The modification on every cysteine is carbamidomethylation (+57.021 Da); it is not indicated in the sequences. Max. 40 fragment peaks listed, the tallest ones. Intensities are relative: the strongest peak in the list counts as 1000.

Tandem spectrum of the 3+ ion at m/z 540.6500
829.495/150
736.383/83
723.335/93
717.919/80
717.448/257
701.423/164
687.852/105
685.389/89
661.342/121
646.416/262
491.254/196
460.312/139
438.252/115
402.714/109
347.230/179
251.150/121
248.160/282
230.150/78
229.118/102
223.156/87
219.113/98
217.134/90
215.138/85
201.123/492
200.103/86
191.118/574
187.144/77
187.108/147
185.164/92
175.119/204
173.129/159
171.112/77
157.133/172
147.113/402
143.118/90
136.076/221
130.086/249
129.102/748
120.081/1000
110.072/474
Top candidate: AFKDKVDVASVIVTK
Posterior probability: 99%
Other possibilities: none
PTMs: none
Chemical formula: C74H126N18O22
Monoisotopic mass: 1618.9294 Da
Precursor error: -0.8 ppm
Bonds covered: 8 of 14
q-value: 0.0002
Precursor neutral mass: 1618.928 Da
Order not fixed by the main ion series: A1-F2, K3-D7, S10-V11
Matched peaks: 147.11: y1 +K, 248.16: y2 +T, 347.23: y3 +V, 460.31: y4 +I, 646.42: y6 +SV, 717.45: y7 +A, 701.42: y13++, 219.11: b2 +AF, 402.71: b7++, 129.10: y1-H2O, 130.09: y1-NH3, 230.15: y2-H2O, 191.12: a2, 143.12: internal-VA-CO, 171.11: internal-VA, 173.13: internal-VT-CO, 187.11: internal-SV, 201.12: internal-VT, 120.08: immonium F

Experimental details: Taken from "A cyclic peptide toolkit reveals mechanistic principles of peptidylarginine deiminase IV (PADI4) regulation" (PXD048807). Sampled organism(s): Mus musculus. Sample details: strain: E14 mouse embryonic stem cells; material: cell lysate; genotype: stable expression of human PADI4; extract: cyclic peptide pull-down. Enzyme: trypsin. Peptides were fragmented with HCD and the spectra were recorded on Q Exactive.